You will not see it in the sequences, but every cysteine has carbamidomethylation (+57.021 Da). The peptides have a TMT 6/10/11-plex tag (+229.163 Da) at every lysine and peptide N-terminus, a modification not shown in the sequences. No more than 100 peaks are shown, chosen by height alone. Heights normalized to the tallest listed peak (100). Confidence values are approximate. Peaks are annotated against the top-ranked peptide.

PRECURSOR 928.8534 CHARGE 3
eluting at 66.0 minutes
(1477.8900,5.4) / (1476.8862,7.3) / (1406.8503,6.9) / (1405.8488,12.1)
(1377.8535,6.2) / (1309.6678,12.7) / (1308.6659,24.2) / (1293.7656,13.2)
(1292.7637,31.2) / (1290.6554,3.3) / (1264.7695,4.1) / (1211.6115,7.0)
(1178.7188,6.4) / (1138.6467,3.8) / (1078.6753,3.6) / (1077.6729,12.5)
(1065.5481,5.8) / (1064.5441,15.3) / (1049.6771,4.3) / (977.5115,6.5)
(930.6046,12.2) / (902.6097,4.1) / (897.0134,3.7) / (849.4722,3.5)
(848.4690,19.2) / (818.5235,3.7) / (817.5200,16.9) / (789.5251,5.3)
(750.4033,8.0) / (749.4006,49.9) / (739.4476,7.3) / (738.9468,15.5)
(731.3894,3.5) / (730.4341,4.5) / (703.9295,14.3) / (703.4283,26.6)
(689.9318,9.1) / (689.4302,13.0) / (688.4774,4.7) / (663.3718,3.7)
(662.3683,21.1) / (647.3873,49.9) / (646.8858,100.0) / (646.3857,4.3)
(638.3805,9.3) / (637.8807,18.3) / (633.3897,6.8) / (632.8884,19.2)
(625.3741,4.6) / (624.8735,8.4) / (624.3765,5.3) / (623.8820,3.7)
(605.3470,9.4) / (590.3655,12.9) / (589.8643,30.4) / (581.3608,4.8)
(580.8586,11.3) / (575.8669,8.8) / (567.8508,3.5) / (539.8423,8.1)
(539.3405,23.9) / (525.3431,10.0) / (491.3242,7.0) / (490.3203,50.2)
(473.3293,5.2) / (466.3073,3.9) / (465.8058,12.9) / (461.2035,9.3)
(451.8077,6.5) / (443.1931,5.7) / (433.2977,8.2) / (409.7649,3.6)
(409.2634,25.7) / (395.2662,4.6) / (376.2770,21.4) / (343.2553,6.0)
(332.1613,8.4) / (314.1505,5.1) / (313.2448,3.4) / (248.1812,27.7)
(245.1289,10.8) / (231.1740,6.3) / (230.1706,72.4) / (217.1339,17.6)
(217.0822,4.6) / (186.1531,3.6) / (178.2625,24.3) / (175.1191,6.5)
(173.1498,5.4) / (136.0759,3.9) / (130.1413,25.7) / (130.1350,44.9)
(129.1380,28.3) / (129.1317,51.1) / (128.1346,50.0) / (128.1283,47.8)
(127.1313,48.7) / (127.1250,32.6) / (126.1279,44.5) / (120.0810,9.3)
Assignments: 120.08 = imm. F, 126.13 = tag reporter, 127.13 = tag reporter, 127.13 = tag reporter, 128.13 = tag reporter, 128.13 = tag reporter, 129.13 = tag reporter, 129.14 = tag reporter, 130.14 = tag reporter, 130.14 = tag reporter, 217.08 = SE internal, 217.13 = PF-CO internal, 230.17 = tag ion, 231.17 = tag ion iso1, 245.13 = PF internal, 314.15 = PFS-H2O internal, 332.16 = PFS internal, 376.28 = y1, 409.26 = b3^2, 409.76 = b3^2 iso1, 433.30 = y2, 461.20 = PFSE internal, 465.81 = b4^2, 466.31 = b4^2 iso1, 490.32 = y3, 491.32 = y3 iso1, 539.34 = b5^2, 539.84 = b5^2 iso1, 580.86 = b6-H2O^2, 581.36 = b6-H2O^2 iso1, 589.86 = b6^2, 590.37 = b6^2 iso1, 605.35 = y4, 637.88 = b7-H2O^2, 638.38 = b7-H2O^2 iso1, 646.89 = b7^2, 647.39 = b7^2 iso1, 662.37 = y5, 663.37 = y5 iso1, 688.48 = b2, 703.43 = b8^2, 703.93 = b8^2 iso1, 730.43 = b9-NH3^2, 731.39 = y6-H2O, 738.95 = b9^2, 739.45 = b9^2 iso1, 749.40 = y6, 750.40 = y6 iso1, 789.53 = a3, 817.52 = b3, 818.52 = b3 iso1, 848.47 = y7, 849.47 = y7 iso1, 902.61 = a4, 930.60 = b4, 977.51 = y8, 1049.68 = a5, 1064.54 = y9, 1065.55 = y9 iso1, 1077.67 = b5, 1078.68 = b5 iso1, 1178.72 = b6, 1211.61 = y10, 1264.77 = a7, 1290.66 = y11-H2O, 1292.76 = b7, 1293.77 = b7 iso1, 1308.67 = y11, 1309.67 = y11 iso1, 1377.85 = a8, 1405.85 = b8, 1406.85 = b8 iso1, 1476.89 = b9, 1477.89 = b9 iso1
Ranking:
* TKEIFTNLAPFSEVSGDGGK: 99%
Elemental formula: C117[13C]12H205N26[15N]3O38
Calculated monoisotopic mass: 2783.5314 Da
Intensity explained: 87%
Backbone bonds with an ion: 18 of 19
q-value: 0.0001
Measured neutral mass: 2783.538 Da
Stretches of unproven order: T1-K2

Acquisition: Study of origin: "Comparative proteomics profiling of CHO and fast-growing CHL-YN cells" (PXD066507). The sample originates from Cricetulus griseus. The proteins underwent trypsin digestion. Instrument: Orbitrap Fusion Lumos (fragmentation by HCD).